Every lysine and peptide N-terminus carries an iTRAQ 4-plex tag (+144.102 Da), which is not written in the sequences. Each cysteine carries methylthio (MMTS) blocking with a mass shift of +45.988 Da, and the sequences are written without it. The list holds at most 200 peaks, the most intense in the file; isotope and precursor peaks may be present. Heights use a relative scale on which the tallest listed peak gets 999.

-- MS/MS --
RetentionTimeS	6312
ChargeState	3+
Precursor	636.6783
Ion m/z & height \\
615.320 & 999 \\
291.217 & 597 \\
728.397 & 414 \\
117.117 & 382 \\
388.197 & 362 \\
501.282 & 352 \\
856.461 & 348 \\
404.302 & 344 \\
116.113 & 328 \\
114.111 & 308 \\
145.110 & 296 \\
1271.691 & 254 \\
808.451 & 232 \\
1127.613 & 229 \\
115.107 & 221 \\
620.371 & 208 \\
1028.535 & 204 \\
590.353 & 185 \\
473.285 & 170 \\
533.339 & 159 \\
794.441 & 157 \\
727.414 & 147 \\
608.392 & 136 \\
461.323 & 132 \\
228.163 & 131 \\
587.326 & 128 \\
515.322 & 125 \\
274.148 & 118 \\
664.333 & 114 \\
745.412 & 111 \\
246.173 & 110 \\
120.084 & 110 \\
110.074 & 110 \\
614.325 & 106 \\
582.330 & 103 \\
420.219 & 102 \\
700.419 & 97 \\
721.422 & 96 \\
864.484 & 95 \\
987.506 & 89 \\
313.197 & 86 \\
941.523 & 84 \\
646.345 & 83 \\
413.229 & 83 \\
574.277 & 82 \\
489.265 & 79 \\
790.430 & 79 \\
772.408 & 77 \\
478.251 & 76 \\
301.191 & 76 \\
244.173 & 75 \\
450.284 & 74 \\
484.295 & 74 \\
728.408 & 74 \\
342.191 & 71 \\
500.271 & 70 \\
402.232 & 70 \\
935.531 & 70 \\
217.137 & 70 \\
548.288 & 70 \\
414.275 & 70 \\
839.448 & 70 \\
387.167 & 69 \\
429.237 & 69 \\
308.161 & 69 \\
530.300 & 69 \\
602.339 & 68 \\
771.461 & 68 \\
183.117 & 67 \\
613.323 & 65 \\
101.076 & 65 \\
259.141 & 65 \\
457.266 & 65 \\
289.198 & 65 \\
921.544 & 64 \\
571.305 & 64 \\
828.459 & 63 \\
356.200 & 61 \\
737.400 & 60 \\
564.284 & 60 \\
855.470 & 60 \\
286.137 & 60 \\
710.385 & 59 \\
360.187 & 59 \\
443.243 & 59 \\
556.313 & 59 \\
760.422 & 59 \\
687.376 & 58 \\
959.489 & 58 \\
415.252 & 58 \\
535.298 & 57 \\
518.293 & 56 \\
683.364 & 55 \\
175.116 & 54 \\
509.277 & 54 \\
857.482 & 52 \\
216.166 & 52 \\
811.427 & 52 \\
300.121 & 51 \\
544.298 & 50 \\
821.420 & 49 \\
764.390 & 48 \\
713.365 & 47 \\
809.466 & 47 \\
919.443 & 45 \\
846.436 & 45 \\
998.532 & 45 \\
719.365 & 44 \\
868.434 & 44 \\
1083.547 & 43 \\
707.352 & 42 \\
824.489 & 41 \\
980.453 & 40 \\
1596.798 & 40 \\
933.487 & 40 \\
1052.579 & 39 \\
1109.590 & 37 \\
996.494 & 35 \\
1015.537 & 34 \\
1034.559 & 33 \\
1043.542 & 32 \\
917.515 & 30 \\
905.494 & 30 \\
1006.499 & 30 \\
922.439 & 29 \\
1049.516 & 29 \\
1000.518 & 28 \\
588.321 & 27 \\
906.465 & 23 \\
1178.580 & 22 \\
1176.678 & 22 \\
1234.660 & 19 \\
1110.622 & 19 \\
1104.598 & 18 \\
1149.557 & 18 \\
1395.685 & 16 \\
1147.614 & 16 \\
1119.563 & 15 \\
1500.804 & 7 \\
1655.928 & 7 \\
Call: ENINIQMISTSEIK
Confidence: 0.99
PTMs: only the fixed ones | Elemental formula: C76[13C]6H142N20[15N]2O27S | Monoisotopic mass: 1907.0277 Da | Error: -7.7 ppm | Matched intensity: 45% | Observed mass: 1907.013 Da | Order not fixed by the main ion series: none
Peak labels: 114.111 reporter ion, 115.107 reporter ion, 116.113 reporter ion, 117.117 reporter ion, 145.110 cleaved tag, 274.148 b1, 291.217 y1, 388.197 b2, 404.302 y2, 473.285 a3, 501.282 b3, 515.322 y3-H2O, 533.339 y3, 587.326 a4, 615.320 b4, 620.371 y4, 710.385 b5-H2O, 721.422 y5, 728.408 b5, 790.430 y6-H2O, 808.451 y6, 839.448 b6-NH3, 856.461 b6, 921.544 y7, 987.506 b7, 1034.559 y8-H2O, 1052.579 y8, 1083.547 b8-NH3

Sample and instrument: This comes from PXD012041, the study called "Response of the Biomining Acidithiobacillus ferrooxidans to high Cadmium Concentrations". This one is from Acidithiobacillus ferrooxidans ATCC 53993. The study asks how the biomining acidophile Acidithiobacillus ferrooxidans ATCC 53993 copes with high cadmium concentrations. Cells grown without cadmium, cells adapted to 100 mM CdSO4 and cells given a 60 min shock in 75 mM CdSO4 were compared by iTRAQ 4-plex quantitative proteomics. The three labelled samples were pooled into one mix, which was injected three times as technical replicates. Digested with trypsin. Instrument: TripleTOF 5600.